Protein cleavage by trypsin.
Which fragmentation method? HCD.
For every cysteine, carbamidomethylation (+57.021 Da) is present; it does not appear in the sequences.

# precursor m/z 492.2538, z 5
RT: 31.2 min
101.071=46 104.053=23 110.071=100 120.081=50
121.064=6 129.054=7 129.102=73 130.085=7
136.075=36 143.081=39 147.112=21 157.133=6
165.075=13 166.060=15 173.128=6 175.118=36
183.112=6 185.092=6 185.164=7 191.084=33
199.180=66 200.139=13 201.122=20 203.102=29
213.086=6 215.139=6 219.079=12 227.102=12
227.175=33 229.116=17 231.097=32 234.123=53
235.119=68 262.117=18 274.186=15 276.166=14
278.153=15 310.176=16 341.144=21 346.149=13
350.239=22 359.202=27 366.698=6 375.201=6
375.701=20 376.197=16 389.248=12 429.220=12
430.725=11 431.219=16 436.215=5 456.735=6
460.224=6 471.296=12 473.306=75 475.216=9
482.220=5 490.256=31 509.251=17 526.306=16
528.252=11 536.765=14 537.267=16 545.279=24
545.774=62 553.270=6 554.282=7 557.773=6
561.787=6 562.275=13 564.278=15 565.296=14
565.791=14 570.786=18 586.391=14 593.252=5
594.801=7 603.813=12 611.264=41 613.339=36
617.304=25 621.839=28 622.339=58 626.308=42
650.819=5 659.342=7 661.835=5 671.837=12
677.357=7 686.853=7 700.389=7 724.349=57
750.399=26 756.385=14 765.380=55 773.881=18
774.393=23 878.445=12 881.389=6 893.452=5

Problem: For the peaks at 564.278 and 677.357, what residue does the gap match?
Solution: The gap amounts to 113.079; the matching residue is leucine or isoleucine (L/I) at residue mass 113.084.

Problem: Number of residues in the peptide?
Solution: Length: 21 residues.

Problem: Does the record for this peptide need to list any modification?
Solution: No reportable modification.

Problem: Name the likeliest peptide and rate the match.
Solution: HPEVTLPHPDQVQTQHSHLTR [very strong, 99%]

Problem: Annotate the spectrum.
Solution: 101.071: imm. Q | 110.071: imm. H | 175.118: y1+ | 235.119: b2+ | 276.166: y2+ | 341.144: internal-PDQ | 346.149: b3-H2O+ | 366.698: y6-H2O++ | 375.701: y6++ | 389.248: y3+ | 430.725: y7-H2O++ | 431.219: y7-NH3++ | 490.256: y8++ | 526.306: y4+ | 545.279: y9-H2O++ | 545.774: y9-NH3++ | 553.270: b10-H2O++ | 554.282: y9++ | 562.275: b10++ | 564.278: b5+ | 594.801: y10-H2O++ | 603.813: y10++ | 613.339: y5+ | 617.304: b11-H2O++ | 626.308: b11++ | 659.342: b6-H2O+ | 677.357: b6+ | 750.399: y6+ | 756.385: b7-H2O+ | 765.380: y13-NH3++ | 773.881: y13++ | 878.445: y7+ | 893.452: b8-H2O+

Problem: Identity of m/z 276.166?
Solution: Assignment for m/z 276.166: y2+, i.e. the last 2 residues (TR), charge 1+.

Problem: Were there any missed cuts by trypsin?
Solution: There are none.